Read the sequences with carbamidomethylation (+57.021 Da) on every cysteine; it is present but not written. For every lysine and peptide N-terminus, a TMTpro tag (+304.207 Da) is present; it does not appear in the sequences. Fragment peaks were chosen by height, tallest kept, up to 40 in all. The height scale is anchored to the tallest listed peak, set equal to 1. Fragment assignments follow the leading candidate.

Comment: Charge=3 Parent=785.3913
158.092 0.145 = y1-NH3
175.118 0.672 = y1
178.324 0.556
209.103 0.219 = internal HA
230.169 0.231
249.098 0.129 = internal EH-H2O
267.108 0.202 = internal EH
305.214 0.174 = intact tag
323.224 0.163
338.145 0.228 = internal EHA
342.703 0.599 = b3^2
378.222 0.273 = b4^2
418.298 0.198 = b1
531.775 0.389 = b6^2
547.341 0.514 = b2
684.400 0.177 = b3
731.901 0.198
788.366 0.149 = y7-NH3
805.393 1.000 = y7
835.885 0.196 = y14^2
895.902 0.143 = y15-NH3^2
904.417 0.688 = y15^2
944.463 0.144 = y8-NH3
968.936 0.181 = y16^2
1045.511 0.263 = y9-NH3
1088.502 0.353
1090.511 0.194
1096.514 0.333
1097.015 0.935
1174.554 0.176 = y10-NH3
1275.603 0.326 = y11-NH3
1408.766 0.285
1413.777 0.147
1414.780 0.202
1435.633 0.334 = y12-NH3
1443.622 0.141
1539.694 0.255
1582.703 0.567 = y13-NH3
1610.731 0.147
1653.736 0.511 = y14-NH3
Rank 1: LEHAFCTETRPYNQGAR 90%
Modified residues: only the fixed ones
Chemical formula: C95[13C]7H157N29[15N]2O31S
Monoisotopic mass: 2353.1558 Da
Mass error: -1.6 ppm
Share of listed intensity explained: 67%
Source protein: Methylthioribose-1-phosphate isomerase (MRI1, Q9BV20)
Precursor neutral mass: 2353.152 Da
Order taken from the database: F5-C6, T7-R10, P11-A16

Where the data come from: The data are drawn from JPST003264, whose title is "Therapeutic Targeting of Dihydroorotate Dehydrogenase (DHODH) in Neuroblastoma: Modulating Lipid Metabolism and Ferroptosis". The material is from Homo sapiens. Experimental condition: strain: SK-N-BE(2)C; material: cells; medium: DMEM with 10% fetal bovine serum; mixed conditions: Regorafenib vs DMSO vehicle, DHODH shRNA knockdown vs LacZ control; fraction: fraction 7. Digestion protease: trypsin. The measurements used Orbitrap Fusion Lumos as the mass spectrometer and HCD for fragmentation.